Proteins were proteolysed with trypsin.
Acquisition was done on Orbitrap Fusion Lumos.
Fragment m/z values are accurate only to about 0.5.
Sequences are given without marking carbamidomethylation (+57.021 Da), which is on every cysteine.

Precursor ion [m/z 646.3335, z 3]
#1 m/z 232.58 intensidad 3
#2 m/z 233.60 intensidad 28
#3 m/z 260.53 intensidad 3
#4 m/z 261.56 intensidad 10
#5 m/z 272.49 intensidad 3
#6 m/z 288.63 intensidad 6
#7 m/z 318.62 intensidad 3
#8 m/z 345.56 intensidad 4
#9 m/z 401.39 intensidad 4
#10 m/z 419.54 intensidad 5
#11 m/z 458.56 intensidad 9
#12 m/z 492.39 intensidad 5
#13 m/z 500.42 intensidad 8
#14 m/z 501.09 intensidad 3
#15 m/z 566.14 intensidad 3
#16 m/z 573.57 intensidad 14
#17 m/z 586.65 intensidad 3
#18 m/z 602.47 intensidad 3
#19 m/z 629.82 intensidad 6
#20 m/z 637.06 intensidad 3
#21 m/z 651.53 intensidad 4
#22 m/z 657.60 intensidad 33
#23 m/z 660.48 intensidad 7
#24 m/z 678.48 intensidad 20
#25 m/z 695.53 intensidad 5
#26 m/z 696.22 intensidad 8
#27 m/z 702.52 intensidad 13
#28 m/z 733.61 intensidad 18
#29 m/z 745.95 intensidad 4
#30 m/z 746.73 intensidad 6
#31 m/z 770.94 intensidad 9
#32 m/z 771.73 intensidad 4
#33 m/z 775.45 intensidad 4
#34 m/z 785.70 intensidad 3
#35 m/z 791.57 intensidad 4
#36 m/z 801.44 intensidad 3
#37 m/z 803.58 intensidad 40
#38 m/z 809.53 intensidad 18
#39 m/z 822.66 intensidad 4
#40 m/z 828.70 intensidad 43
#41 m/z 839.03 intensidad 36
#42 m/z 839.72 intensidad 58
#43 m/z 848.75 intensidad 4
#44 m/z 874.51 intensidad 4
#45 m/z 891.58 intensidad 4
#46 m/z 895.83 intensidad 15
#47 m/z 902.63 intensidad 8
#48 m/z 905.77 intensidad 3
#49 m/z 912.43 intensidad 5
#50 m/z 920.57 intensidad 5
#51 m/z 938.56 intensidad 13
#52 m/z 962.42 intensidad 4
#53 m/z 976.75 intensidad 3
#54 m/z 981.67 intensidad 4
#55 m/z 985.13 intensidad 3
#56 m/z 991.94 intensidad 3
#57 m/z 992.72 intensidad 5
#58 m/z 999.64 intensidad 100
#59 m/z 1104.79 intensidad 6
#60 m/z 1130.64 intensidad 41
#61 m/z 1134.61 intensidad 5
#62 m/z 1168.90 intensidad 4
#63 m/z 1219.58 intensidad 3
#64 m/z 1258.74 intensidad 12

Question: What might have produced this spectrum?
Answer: FLGETMKMPVTEDLLGR
Probability correct: 99%

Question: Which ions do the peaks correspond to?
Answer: 458.56 -> y4, 573.57 -> y5, 702.52 -> y6, 803.58 -> y7, 902.63 -> y8, 999.64 -> y9, 500.42 -> y9(2+), 1130.64 -> y10, 566.14 -> y10(2+), 1258.74 -> y11, 695.53 -> y12(2+), 745.95 -> y13(2+), 839.03 -> y15(2+), 895.83 -> y16(2+), 261.56 -> b2, 938.56 -> b8, 1134.61 -> b10, 920.57 -> b8-H2O

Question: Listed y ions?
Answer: y4, y5, y6, y7, y8, y9, y10, y11, y12, y13, y15 and y16.